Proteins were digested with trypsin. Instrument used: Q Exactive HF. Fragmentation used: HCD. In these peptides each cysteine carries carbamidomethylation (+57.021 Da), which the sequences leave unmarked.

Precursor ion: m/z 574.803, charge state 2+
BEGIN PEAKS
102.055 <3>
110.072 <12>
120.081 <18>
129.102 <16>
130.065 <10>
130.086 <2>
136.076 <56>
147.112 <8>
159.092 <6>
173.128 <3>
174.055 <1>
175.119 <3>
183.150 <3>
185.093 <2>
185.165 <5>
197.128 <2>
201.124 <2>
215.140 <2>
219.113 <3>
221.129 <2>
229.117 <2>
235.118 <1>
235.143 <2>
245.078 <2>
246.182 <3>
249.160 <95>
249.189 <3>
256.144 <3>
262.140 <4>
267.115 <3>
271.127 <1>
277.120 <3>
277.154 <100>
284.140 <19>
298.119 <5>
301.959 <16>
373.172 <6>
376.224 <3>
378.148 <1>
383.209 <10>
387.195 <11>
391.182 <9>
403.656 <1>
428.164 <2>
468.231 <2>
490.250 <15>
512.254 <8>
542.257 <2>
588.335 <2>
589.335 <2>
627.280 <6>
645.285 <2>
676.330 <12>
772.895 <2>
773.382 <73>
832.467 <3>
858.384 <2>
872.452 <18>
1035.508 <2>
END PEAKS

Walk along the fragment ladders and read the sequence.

Precursor neutral mass is 1147.591 Da (m/z 574.803, charge state 2+).

Take water plus a proton (19.018) as the start and read the y series from the C-terminus:
y1 147.112: +128.094 = K
y2 262.140: +115.028 = D
y3 391.182: +129.042 = E
y4 490.250: +99.068 = V
y5 676.330: +186.080 = W
y6 773.382: +97.052 = P
y7 872.452: +99.070 = V
y8 1035.508: +163.056 = Y
Gap from the last y ion to MH+: 113.09 = L/I

b series, read from the N-terminus, starting from a proton (1.007):
b2 277.154: +276.147 = maybe L/I + Y; order not shown
b3 376.224: +99.070 = V

With a calculated mass of 1147.591 Da, LYVPWVEDK is the matched peptide. The masses do not tell L from I, so that choice is not read from the ladders.

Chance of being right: 0.99
What each peak is: y1 (147.112), y2 (262.140), y3 (391.182), y4 (490.250), y5 (676.330), y6 (773.382), y6++ (387.195), y7 (872.452), y8 (1035.508), b2 (277.154), b3 (376.224), y1-H2O (129.102), y1-NH3 (130.086), y3-H2O (373.172), a2 (249.160), internal VP (197.128), internal VE-CO (201.124), internal VE (229.117), internal ED (245.078), internal PW-CO (256.144), internal PW (284.140), internal VPW (383.209), internal PWVE (512.254), internal PWVED (627.280), Imm-E (102.055), Imm-Y (136.076), Imm-W (159.092)